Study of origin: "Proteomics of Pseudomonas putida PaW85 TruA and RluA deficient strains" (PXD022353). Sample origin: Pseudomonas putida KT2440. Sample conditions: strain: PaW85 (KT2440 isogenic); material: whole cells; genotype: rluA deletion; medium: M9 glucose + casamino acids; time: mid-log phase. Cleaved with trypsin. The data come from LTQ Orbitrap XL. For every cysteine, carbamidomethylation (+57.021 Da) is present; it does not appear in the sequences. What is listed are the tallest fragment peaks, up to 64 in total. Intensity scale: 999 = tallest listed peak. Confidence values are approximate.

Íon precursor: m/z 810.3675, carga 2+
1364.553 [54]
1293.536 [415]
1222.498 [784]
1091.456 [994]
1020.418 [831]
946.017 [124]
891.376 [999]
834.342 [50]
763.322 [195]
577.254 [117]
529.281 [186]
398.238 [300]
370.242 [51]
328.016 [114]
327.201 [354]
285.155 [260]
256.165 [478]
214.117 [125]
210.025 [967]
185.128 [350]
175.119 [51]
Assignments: y1 +R = 175.119, y5 = 577.254, y7 +AD = 763.322, y9 +GA = 891.376, y10 +E = 1020.418, y11 +A = 1091.456, y12 +M = 1222.498, y13 +A = 1293.536, y14 +A = 1364.553, b2 +LA = 185.128, b3 +A = 256.165, b4 +A = 327.201, b5 +A = 398.238, b6 +M = 529.281, a5 = 370.242, int(AAA) = 214.117, int(AAAA) = 285.155
Proposed peptide: LAAAAMAEGAADESGER (prob. 0.99)
PTMs: none
Monoisotopic mass: 1618.7257 Da
Matched intensity: 84%
Backbone bonds with an ion: 10 of 16
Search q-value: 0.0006
Source protein: 3-hydroxyacyl-CoA dehydrogenase type-2 (fadBA, Q88KS5)
Organism: Pseudomonas putida
Stretches of unproven order: L1-A2, G9-A10, A11-D12, E13-E16